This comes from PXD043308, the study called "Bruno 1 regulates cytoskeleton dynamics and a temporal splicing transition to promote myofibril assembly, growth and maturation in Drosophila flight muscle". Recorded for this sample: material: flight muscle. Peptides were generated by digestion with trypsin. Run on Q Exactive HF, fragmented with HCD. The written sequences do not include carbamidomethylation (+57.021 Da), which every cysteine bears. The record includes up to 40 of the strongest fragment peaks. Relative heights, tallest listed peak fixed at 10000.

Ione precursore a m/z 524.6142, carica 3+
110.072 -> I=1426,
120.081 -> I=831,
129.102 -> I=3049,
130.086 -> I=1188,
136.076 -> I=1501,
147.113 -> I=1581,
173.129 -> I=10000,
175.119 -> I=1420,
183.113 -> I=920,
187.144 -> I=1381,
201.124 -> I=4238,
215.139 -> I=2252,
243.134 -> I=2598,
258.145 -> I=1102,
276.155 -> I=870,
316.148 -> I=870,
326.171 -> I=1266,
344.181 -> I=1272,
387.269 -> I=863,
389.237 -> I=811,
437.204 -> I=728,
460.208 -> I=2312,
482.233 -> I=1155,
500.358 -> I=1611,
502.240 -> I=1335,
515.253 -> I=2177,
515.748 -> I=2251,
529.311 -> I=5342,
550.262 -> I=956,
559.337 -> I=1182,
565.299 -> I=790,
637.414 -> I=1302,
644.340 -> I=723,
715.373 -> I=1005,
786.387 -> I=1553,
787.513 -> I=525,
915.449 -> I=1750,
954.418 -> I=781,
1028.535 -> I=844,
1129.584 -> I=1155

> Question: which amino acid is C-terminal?
Lysine, symbol K.

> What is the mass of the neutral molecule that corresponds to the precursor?
1570.821 Da, the result of (m/z minus 1.00728) times 3.

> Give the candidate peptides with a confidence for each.
TVIETLEAADPERK (prob. 0.98)

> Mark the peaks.
mz,ion
129.10,y1-18
130.09,y1-17
147.11,y1
173.13,a2
183.11,b2-18
187.14,TL-28 internal
201.12,b2
215.14,TL internal
243.13,IE internal
326.17,IET-18 internal
344.18,IET internal
529.31,y4
565.30,y10(2+)
644.34,y5
715.37,y6
915.45,y8
1028.54,y9
1129.58,y10